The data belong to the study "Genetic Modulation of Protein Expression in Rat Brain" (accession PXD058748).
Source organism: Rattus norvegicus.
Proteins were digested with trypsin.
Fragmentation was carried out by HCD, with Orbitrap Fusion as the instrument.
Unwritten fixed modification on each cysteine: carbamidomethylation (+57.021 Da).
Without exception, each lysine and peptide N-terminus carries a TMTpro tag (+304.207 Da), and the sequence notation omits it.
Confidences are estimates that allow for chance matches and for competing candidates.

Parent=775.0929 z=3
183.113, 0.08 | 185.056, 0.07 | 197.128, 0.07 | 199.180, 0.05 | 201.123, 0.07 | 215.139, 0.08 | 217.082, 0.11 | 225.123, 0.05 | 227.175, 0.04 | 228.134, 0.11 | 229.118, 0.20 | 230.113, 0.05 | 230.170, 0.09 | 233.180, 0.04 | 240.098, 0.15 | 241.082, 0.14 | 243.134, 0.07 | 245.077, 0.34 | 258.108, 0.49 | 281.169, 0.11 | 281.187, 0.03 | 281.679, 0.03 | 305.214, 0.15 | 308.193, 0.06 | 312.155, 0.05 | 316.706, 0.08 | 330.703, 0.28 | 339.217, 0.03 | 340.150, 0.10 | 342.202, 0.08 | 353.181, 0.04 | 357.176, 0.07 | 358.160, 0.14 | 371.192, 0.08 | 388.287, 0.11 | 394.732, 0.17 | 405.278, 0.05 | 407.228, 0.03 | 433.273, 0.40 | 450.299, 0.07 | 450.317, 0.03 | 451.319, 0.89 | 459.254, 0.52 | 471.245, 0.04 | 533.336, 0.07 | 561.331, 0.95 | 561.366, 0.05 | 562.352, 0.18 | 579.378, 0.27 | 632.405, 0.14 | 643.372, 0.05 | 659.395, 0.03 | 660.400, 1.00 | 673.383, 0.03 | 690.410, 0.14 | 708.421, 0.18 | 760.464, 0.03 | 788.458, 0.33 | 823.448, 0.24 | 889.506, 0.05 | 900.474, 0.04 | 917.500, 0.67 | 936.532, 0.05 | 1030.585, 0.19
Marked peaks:
| m/z | ion |
|---|---|
| 660.400 | b3 |
| 561.331 | b2 |
| 451.319 | y1 |
| 917.500 | b5 |
| 258.108 | QE internal |
| 433.273 | b1 |
| 245.077 | DE internal |
| 788.458 | b4 |
| 579.378 | y2 |
| 823.448 | y4 |
| 229.118 | LD internal |
| 1030.585 | b6 |
| 708.421 | y3 |
| 562.352 | y2-NH3 |
| 240.098 | QE-H2O internal |
| 305.214 | cleaved tag |
| 632.405 | a3 |
| 358.160 | LDE internal |
| 690.410 | y3-H2O |
| 217.082 | DE-CO internal |
| 228.134 | QV internal |
| 340.150 | LDE-H2O internal |
| 371.192 | QEL internal |
| 342.202 | LLD internal |
| 215.139 | EL-CO internal |
| 243.134 | EL internal |
| 357.176 | VQE internal |
| 201.123 | LD-CO internal |
| 533.336 | a2 |
| 225.123 | EL-H2O internal |
| 561.366 | y2-H2O |
| 199.180 | LL-CO internal |
| 936.532 | y5 |
| 405.278 | a1 |
| 643.372 | b3-NH3 |
| 889.506 | a5 |
| 230.113 | QE-CO internal |
| 227.175 | LL internal |
| 353.181 | QEL-H2O internal |
| 900.474 | b5-NH3 |
| 471.245 | ELLD internal |
| 281.679 | y2-NH3²⁺ |
| 760.464 | a4 |
Call: QQVQELLDELDEQK
Probability: 99%
Mods: only the fixed ones
Formula: C88[13C]14H169N21[15N]4O35
Calculated mass: 2322.2564 Da
Mass error: +0.2 ppm
Cleavages seen: 11 of 13
Protein match: Epidermal growth factor receptor pathway substrate 15 (Eps15, A0A8I5YC99)
Species: Rattus norvegicus
Precursor neutral mass: 2322.257 Da
Order taken from the database: L7-E9